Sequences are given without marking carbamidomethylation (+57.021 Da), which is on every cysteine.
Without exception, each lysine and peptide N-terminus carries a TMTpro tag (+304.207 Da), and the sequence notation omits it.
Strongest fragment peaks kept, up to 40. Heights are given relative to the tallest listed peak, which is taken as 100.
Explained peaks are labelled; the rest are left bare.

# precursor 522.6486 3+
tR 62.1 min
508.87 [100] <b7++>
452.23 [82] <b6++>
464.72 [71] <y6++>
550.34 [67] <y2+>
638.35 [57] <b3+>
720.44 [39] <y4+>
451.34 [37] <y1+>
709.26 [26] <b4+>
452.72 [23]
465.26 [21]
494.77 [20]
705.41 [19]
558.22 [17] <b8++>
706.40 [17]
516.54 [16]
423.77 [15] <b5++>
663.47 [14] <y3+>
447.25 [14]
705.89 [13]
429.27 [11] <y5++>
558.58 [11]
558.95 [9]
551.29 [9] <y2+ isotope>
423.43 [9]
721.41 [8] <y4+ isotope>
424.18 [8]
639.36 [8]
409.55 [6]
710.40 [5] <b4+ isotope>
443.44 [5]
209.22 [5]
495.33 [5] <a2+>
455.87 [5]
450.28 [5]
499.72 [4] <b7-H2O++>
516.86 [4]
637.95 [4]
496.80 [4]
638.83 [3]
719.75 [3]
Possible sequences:
#1 AFDAHGIVK | 99%
Modifications: only the fixed ones
Theoretical neutral mass: 1564.9223 Da
Intensity explained: 71%
Bonds covered: 6 of 8
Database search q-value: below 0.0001
Protein: Zinc metalloproteinase / aureolysin (KY5_6977c, A0A291QKM1)
Position in protein: 609-617
Taxon: Streptomyces formicae
Neutral mass: 1564.924 Da

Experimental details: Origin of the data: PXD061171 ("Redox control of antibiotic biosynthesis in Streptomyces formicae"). Species: Streptomyces formicae. Experimental condition: material: whole-cell biomass; medium: SFM agar; time: 5 days growth. The enzyme used for digestion was trypsin. These are CID spectra acquired on Orbitrap Eclipse. Fragment tolerance: 0.5 m/z.